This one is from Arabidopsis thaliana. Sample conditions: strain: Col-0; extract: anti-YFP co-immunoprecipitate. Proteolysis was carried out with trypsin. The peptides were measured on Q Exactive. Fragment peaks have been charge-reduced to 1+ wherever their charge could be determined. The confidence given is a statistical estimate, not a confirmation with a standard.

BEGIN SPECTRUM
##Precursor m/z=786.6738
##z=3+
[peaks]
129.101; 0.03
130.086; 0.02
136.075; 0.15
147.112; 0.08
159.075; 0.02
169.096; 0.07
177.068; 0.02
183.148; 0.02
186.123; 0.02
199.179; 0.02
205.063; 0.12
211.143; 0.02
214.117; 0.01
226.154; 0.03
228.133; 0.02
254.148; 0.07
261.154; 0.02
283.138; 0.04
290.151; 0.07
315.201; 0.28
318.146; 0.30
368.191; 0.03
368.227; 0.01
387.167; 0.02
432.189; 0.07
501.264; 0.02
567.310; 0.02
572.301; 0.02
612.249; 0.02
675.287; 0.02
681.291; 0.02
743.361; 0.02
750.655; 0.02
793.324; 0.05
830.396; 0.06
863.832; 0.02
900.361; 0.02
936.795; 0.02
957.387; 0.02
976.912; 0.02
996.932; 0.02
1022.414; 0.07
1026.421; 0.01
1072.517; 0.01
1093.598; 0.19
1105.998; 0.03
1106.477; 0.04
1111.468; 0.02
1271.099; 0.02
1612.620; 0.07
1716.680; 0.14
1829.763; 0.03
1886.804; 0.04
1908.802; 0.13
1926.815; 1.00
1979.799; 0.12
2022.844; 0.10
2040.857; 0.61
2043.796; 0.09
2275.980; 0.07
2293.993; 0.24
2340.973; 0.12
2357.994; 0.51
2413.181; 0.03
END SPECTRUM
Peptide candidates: {"M(ox)GINPIMMSAGELESGNAGEPAK, carrying a calcium ion in place of two protons (+37.947 Da) at an undetermined site": "high, 90%"}
Fragment assignments:
y1-18: 129.101
y1-17: 130.086
y1: 147.112
int(SA): 159.075
int(PA): 169.096
a2: 177.068
int(PI-28): 183.148
b2: 205.063
int(PI): 211.143
int(IN): 228.133
b3-64: 254.148
a3: 290.151
y3: 315.201
b3: 318.146
b4-64: 368.191
b4: 432.189
y5: 501.264
y6: 572.301
y14-18^2: 675.287
y8: 743.361
y16^2: 793.324
y9: 830.396
y11: 1072.517
y17: 1716.680
y18: 1829.763
y19-18: 1908.802
y19: 1926.815
b20-64: 1979.799
y20-18: 2022.844
y20: 2040.857
b20: 2043.796
parent: 2357.994